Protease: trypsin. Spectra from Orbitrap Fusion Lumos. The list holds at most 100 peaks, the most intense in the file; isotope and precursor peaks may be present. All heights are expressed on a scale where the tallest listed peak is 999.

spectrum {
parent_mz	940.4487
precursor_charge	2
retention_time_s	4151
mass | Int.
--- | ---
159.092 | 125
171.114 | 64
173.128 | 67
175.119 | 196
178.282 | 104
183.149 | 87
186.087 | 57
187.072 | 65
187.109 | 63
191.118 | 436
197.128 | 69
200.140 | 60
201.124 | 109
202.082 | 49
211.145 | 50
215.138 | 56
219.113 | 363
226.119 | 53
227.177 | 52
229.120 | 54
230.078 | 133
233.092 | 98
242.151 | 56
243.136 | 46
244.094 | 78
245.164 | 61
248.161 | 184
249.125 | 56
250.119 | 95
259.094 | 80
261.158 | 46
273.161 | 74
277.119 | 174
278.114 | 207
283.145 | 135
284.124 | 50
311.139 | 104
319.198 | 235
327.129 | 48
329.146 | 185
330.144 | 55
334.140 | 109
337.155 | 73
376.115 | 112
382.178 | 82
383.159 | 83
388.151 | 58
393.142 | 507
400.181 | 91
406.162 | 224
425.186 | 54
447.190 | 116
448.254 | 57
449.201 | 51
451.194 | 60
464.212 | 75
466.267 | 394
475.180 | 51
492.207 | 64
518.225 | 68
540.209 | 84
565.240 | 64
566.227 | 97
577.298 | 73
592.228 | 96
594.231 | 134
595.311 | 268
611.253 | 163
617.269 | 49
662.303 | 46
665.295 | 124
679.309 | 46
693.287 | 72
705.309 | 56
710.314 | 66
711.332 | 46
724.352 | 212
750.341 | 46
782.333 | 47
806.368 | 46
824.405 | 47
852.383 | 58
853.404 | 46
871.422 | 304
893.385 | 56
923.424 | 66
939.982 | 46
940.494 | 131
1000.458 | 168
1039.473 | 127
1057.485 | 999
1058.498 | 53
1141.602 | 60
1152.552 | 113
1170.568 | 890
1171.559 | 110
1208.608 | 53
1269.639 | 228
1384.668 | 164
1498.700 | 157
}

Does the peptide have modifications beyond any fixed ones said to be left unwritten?
Yes, the peptide bears deamidation on N5.

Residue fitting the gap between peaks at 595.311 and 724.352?
Observed 129.041, residue mass 129.043, matched to glutamate (E).

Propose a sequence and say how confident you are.
- AFYNN(deam)VLGEFEEFATK	0.85
- AFYN(deam)NVLGEFEEFATK	0.10

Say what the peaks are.
ion	m/z
y2	248.161
y3	319.198
y4	466.267
y5	595.311
y6	724.352
y7	871.422
y8	1000.458
y9	1057.485
y10	1170.568
y11	1269.639
y12	1384.668
y13	1498.700
b2	219.113
b3	382.178
b5	611.253
b6	710.314
y4-18	448.254
y5-18	577.298
y7-18	853.404
y9-18	1039.473
y10-18	1152.552
b6-17	693.287
b7-17	806.368
a2	191.118
internal-LG	171.114
internal-GE	187.072
internal-NN(deam)-28	202.082
internal-NN(deam)	230.078
internal-EF-28	249.125
internal-YN-28	250.119
internal-EE	259.094
internal-EF	277.119
internal-YN	278.114
internal-FY-28	283.145
internal-FY	311.139
internal-NN(deam)V	329.146
internal-GEF	334.140
internal-EFE-18	388.151
internal-YNN(deam)	393.142
internal-EFE	406.162
internal-FYN	425.186
internal-EFAT	449.201
internal-YNN(deam)V	492.207
internal-FYNN(deam)	540.209

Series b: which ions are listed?
b2, b3, b5 and b6.

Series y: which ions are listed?
y2, y3, y4, y5, y6, y7, y8, y9, y10, y11, y12 and y13.